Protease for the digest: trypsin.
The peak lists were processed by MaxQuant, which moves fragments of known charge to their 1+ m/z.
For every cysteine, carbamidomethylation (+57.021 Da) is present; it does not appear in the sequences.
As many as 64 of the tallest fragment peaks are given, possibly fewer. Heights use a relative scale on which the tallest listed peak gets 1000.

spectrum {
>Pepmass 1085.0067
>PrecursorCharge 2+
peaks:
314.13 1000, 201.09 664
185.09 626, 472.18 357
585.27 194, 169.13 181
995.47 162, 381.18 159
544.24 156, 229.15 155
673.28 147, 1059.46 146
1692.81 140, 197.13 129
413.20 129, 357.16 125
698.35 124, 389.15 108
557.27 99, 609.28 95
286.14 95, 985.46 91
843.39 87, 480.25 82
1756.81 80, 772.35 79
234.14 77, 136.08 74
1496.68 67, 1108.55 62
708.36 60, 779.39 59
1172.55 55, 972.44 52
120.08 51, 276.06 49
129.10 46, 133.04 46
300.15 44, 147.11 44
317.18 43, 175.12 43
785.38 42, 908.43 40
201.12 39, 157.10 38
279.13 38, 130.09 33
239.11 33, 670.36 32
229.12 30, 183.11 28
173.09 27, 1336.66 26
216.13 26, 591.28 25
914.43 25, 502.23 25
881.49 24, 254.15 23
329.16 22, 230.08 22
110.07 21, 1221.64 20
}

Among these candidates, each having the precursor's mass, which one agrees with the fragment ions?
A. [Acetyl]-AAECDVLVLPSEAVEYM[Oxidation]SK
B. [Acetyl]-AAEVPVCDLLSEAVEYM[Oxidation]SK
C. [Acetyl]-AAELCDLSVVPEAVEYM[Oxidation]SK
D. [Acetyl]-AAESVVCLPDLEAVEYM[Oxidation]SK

Choice B ([Acetyl]-AAEVPVCDLLSEAVEYM[Oxidation]SK).

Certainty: 99%
Peak identities:
  314.13 b3
  201.09 internal AE
  185.09 b2
  472.18 internal PVCD
  585.27 internal PVCDL
  169.13 internal VP-CO
  995.47 y9-CH4SO
  381.18 y3
  544.24 y4
  673.28 y5
  1059.46 y9
  1692.81 y15-CH4SO
  197.13 internal VP
  413.20 b4
  357.16 internal PVC
  698.35 internal PVCDLL
  389.15 internal CDL
  609.28 y5-CH4SO
  286.14 a3
  843.39 y7
  480.25 y4-CH4SO
  1756.81 y15
  772.35 y6
  234.14 y2
  136.08 imm(Y)
  1496.68 y13-CH4SO
  1108.55 y10-CH4SO
  708.36 y6-CH4SO
  779.39 y7-CH4SO
  1172.55 y10
  972.44 y8
  276.06 internal CD
  129.10 y1-H2O
  133.04 imm(C(cam))
  300.15 internal AEV
  147.11 y1
  317.18 y3-CH4SO
  908.43 y8-CH4SO
  201.12 internal LS
  157.10 a2
  130.09 y1-NH3
  229.12 internal EV
  183.11 internal LS-H2O
  173.09 internal AE-CO
  1336.66 y12-CH4SO
  216.13 y2-H2O
  502.23 internal CDLL
  1221.64 y11-CH4SO